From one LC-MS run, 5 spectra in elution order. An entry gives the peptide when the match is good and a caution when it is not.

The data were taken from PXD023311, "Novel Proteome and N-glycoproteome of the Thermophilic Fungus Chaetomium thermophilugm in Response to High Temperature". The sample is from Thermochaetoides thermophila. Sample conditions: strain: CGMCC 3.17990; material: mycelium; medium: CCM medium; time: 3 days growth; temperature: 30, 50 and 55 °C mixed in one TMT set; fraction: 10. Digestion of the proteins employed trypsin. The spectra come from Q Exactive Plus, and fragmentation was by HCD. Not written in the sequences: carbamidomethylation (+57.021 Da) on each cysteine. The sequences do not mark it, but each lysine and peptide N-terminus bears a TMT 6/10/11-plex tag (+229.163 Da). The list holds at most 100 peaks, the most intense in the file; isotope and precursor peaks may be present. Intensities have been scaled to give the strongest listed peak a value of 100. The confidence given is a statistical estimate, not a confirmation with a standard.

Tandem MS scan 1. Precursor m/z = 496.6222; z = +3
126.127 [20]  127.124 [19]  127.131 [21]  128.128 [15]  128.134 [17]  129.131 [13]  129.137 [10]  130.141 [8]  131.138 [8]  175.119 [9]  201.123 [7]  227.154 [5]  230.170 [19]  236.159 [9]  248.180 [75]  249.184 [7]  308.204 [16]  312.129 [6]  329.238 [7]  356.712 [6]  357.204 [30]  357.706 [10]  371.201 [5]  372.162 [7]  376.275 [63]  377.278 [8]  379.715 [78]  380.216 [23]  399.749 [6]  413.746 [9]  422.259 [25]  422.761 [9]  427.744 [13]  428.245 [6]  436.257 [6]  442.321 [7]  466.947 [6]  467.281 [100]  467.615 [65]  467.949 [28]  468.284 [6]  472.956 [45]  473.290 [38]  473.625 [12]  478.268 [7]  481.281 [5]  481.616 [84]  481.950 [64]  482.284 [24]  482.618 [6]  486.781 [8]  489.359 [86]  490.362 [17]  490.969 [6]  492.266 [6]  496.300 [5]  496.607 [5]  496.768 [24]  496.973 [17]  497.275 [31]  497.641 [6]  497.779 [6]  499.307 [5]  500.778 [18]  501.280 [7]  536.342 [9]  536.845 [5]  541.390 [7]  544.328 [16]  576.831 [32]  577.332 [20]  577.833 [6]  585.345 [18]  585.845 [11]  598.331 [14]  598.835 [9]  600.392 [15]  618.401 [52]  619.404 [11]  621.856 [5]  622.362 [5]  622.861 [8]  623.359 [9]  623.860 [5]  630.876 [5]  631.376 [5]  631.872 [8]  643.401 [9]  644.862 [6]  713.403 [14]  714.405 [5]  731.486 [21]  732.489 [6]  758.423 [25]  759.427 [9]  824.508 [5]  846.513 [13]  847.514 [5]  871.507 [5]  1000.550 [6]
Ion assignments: no ion series assigned
Best candidate: not identified
Precursor neutral mass: 1486.845 Da

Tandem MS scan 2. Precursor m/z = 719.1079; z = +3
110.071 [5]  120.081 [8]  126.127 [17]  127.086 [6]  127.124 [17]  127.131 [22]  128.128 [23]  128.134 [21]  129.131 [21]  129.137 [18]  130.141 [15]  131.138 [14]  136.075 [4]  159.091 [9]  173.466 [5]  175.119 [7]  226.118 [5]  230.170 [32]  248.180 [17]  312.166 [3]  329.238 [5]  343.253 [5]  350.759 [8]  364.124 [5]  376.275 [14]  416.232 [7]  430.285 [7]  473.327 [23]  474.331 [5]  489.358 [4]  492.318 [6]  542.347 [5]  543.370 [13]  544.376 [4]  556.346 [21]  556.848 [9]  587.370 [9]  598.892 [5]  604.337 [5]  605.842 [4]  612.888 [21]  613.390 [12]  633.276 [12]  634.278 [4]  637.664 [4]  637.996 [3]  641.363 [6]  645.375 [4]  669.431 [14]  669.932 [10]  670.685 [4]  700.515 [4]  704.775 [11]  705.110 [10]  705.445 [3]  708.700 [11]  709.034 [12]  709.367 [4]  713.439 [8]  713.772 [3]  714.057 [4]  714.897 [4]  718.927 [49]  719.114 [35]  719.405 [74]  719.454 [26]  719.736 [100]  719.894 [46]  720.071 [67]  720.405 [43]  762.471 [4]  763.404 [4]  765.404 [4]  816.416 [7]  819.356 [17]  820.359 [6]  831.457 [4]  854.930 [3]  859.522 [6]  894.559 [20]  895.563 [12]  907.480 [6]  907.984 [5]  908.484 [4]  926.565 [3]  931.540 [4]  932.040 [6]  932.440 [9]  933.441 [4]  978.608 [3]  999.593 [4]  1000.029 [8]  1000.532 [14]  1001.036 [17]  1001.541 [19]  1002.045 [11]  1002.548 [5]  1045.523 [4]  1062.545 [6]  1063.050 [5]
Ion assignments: no ion series assigned
Best candidate: no reliable match
Precursor neutral mass: 2154.302 Da

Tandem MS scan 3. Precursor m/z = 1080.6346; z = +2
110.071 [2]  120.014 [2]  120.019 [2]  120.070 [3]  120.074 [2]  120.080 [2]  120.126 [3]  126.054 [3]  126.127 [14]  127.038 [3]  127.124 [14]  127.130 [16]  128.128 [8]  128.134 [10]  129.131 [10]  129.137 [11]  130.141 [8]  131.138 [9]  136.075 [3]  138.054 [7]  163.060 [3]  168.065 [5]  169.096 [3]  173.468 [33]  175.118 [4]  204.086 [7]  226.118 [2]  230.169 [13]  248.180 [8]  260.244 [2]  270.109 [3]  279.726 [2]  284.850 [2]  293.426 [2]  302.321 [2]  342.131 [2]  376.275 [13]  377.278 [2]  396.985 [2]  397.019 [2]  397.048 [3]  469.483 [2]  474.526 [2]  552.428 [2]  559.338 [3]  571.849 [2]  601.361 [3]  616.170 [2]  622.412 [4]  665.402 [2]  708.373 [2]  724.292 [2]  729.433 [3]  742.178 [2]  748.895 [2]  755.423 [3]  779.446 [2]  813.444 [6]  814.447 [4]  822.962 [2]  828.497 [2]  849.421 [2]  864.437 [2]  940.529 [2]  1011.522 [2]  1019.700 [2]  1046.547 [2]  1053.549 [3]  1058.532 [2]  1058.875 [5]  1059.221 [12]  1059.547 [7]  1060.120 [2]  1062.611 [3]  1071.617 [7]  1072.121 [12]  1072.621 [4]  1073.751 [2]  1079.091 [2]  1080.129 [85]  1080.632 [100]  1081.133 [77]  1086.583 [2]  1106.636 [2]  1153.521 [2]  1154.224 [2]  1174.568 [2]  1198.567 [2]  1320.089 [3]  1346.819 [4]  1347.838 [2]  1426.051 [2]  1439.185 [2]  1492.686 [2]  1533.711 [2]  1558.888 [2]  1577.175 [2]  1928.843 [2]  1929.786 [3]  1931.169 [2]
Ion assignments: no ion series assigned
Best candidate: unassigned
Precursor neutral mass: 2159.255 Da

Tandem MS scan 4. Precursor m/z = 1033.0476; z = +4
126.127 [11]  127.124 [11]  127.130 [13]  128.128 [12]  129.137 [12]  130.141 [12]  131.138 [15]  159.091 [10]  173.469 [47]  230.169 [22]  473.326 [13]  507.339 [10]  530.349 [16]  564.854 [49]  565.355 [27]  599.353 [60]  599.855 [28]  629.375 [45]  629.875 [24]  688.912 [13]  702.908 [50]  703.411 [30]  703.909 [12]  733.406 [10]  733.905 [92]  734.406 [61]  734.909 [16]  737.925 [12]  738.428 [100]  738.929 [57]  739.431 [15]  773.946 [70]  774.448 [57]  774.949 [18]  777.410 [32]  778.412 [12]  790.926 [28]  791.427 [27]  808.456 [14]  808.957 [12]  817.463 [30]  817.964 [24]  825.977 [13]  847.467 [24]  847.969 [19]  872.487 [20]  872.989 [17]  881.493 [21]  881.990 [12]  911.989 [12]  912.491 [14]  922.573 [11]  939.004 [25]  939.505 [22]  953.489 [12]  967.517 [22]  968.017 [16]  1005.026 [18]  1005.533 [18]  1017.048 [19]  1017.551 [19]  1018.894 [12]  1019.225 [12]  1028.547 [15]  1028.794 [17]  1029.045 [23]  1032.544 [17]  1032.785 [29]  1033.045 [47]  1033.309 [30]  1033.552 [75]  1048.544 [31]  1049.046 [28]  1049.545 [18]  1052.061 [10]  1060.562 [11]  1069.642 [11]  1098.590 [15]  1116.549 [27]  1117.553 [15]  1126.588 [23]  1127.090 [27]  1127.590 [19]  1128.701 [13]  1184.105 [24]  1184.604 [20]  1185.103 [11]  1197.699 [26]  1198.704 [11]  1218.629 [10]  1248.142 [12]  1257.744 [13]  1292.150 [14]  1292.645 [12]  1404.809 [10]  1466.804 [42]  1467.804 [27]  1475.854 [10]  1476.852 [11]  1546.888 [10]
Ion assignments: no ion series assigned
Best candidate: unknown
Precursor neutral mass: 4128.161 Da

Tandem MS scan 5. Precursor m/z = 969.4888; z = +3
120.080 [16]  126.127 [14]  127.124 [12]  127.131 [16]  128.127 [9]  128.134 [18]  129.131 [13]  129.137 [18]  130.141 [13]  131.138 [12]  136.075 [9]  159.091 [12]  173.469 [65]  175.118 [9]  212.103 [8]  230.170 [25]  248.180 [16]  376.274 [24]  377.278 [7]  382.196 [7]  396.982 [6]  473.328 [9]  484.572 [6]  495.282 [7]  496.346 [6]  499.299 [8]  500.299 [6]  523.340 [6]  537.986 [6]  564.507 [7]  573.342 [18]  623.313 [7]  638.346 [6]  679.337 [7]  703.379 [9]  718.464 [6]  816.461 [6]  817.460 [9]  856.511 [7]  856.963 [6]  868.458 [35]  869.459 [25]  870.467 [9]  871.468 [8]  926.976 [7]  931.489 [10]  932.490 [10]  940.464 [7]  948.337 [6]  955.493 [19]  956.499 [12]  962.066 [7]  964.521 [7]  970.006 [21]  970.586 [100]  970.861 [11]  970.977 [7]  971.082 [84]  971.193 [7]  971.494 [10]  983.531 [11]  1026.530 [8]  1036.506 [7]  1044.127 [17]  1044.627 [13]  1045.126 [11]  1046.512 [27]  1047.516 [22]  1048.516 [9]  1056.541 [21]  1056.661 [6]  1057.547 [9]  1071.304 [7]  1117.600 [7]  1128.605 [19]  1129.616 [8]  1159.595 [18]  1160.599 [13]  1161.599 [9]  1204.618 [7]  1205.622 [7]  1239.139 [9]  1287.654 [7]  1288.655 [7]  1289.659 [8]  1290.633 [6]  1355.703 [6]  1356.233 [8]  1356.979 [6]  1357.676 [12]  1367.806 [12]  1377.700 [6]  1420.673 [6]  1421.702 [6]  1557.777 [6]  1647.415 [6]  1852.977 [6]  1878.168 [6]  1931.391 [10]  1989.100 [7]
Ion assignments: 175.12 is y1; 499.30 is y4; 868.46 is y8; 955.49 is y9; 1056.54 is y10; 1290.63 is y12; 703.38 is b3; 816.46 is b4; 931.49 is b5; 1046.51 is b6; 1159.60 is b7; 1287.65 is b8; 1357.68 is b9-NH3; 120.08 is imm F; 159.09 is imm W; 230.17 is intact tag; 126.13 is tag reporter; 127.12 is tag reporter; 127.13 is tag reporter; 128.13 is tag reporter; 128.13 is tag reporter; 129.13 is tag reporter; 129.14 is tag reporter; 130.14 is tag reporter; 131.14 is tag reporter; 869.46 is y8 13C; 870.47 is y8 13C2; 871.47 is y8 13C3; 932.49 is b5 13C; 956.50 is y9 13C; 1047.52 is b6 13C; 1048.52 is b6 13C2; 1057.55 is y10 13C; 1160.60 is b7 13C; 1161.60 is b7 13C2; 1288.66 is b8 13C; 1289.66 is b8 13C2
Best candidate: TWWLDDLQSIESFTSPSANPNLR
Posterior probability: 99%
Calculated mass: 2905.4449 Da
Explained intensity: 40%
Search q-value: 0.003
Protein's organism: Chaetomium thermophilum
Precursor neutral mass: 2905.445 Da